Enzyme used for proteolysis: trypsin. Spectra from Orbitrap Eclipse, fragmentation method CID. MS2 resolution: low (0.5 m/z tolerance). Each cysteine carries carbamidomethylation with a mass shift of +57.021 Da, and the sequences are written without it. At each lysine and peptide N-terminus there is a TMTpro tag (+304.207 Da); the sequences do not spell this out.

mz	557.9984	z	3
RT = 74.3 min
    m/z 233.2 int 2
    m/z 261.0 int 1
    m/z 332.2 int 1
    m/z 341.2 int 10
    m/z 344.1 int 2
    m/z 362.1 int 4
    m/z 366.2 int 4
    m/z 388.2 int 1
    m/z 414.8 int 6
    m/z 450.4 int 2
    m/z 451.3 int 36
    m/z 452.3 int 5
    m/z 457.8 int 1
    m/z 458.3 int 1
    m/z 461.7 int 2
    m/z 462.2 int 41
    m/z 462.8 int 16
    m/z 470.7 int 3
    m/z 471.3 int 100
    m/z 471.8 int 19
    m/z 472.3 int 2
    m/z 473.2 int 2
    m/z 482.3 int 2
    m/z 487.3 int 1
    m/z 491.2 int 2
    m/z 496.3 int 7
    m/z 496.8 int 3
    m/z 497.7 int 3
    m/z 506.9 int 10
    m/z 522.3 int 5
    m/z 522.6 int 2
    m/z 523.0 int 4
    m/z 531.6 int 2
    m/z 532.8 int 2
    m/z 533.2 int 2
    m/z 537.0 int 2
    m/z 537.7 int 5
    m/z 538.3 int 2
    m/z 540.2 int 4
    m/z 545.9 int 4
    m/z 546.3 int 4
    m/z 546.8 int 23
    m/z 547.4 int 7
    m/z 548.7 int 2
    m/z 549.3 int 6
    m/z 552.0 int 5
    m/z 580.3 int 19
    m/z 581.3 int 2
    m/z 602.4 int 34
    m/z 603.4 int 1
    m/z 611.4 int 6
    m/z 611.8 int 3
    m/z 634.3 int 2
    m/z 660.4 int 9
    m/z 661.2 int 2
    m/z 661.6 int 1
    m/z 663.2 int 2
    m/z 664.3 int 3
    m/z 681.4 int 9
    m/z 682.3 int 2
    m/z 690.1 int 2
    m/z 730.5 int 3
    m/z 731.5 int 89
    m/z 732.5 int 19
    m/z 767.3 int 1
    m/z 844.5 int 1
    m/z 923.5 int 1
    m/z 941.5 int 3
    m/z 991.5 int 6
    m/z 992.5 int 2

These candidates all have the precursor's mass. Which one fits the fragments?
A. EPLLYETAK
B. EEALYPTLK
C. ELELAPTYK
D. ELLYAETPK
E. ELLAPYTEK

Answer E: ELLAPYTEK. b and y ions that find a matching peak: 4 for A, 3 for B, 2 for C, 5 for D and 12 for E.

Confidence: 99%
Matched peaks: 341.2 = y3++ | 451.3 = y1 | 452.3 = y1 iso1 | 462.2 = y5-H2O++ | 471.3 = y5++ | 496.3 = b6++ | 506.9 = y6++ | 546.8 = b7++ | 547.4 = b2 | 580.3 = y2 | 581.3 = y2 iso1 | 602.4 = b8-H2O++ | 660.4 = b3 | 681.4 = y3 | 682.3 = y3 iso1 | 731.5 = b4 | 732.5 = b4 iso1 | 941.5 = y5 | 991.5 = b6 | 992.5 = b6 iso1